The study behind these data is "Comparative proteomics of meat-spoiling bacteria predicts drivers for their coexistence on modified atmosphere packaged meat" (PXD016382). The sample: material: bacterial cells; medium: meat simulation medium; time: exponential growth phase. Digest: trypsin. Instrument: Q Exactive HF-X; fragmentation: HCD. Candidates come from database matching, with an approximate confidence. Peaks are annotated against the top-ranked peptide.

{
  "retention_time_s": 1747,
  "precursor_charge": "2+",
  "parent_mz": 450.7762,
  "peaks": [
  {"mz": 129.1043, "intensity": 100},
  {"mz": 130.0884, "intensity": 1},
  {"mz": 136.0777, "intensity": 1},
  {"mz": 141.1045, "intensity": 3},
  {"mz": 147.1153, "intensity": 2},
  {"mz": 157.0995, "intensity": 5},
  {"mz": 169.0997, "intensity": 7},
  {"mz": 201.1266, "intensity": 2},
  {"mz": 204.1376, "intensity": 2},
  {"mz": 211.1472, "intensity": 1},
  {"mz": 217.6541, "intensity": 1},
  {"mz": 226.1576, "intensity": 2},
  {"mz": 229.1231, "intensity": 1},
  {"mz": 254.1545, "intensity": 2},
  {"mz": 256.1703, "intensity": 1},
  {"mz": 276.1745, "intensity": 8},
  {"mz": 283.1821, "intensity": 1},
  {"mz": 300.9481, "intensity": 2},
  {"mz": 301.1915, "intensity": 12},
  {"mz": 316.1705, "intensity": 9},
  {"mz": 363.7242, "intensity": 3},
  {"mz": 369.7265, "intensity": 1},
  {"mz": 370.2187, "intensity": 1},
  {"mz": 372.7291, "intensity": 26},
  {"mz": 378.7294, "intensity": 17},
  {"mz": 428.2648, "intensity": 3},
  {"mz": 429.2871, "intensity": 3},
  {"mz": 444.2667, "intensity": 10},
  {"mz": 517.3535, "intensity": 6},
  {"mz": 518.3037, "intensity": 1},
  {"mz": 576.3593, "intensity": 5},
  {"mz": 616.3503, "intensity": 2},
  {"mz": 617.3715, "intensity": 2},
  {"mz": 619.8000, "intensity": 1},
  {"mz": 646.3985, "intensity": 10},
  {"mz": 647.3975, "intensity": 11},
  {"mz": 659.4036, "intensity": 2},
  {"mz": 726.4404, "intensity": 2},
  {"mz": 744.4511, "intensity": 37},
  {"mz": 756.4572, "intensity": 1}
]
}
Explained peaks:
| m/z | ion |
|---|---|
| 147.1153 | y(1)+ |
| 204.1376 | y(2)+ |
| 301.1915 | y(3)+ |
| 429.2871 | y(4)+ |
| 576.3593 | y(5)+ |
| 647.3975 | y(6)+ |
| 744.4511 | y(7)+ |
| 372.7291 | y(7)++ |
| 157.0995 | b(1)+ |
| 254.1545 | b(2)+ |
| 130.0884 | y(1)-NH3+ |
| 283.1821 | y(3)-H2O+ |
| 129.1043 | a(1)+ |
| 226.1576 | a(2)+ |
| 141.1045 | PA-CO internal |
| 169.0997 | PA internal |
| 276.1745 | FK internal |
| 316.1705 | PAF internal |
| 444.2667 | PAFK internal |
Interpretation: [Carbamidomethyl]-VPAFKPGK (0.90)
Elemental formula: C43H69N11O10; Monoisotopic mass: 899.5229 Da; Precursor error: +16.6 ppm; Share of listed intensity explained: 80%; Bond coverage: 7 of 7; Precursor neutral mass: 899.538 Da